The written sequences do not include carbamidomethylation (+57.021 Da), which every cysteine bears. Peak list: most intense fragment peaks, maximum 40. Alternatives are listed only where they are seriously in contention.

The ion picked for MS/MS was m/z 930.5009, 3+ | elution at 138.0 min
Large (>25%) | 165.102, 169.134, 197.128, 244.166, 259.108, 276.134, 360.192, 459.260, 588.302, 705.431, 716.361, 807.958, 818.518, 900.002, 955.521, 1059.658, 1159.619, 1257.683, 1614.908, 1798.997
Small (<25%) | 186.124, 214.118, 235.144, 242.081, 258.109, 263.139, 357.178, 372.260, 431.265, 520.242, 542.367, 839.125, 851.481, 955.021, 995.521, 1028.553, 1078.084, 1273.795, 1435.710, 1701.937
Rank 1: FQPVYVEQPSPEDTIQILYGLKPK - 0.99
PTMs: none | Molecular formula: C131H201N29O38 | Theoretical neutral mass: 2788.4687 Da | Error: +4.3 ppm | From protein: ATP-dependent Clp protease (clpC, O67325) | Residues: 327-350 | Precursor neutral mass: 2788.481 Da | Residues whose order the peaks leave open: F1-Q2, P3-V4, E7-Q8, P11-D13, T14-I15, Q16-I17, G20-L21, P23-K24
Ion assignments:
  244.166 y2
  372.260 y3
  542.367 y5
  705.431 y6
  818.518 y7
  1059.658 y9
  1273.795 y11
  1614.908 y14
  807.958 y14++
  1701.937 y15
  851.481 y15++
  1798.997 y16
  900.002 y16++
  1028.553 y18++
  1078.084 y19++
  1159.619 y20++
  1257.683 y22++
  276.134 b2
  955.021 y17-H2O++
  955.521 y17-NH3++
  259.108 b2-NH3
  169.134 PV-CO internal
  197.128 PV internal
  235.144 VY-CO internal
  258.109 EQ internal
  263.139 VY internal
  357.178 VEQ internal
  360.192 PVY internal
  459.260 PVYV internal
  520.242 YVEQ internal
  588.302 PVYVE internal
  716.361 PVYVEQ internal

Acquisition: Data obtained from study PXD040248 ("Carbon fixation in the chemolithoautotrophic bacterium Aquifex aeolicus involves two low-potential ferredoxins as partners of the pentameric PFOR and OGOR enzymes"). Origin (species): Aquifex aeolicus. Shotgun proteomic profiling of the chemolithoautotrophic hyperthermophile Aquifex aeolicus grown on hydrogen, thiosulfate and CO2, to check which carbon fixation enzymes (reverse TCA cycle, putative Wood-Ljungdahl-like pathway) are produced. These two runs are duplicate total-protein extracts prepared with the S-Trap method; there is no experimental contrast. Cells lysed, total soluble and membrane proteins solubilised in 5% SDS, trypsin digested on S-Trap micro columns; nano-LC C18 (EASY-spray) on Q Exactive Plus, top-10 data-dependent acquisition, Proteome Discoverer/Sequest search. Sample conditions: strain: VF5; material: cells; medium: SME mineral medium with thiosulfate under H2/CO2; time: late exponential phase; extract: total protein extract (5% SDS), S-Trap digestion. Proteolysis was carried out with trypsin. Note that fragmentation was by HCD.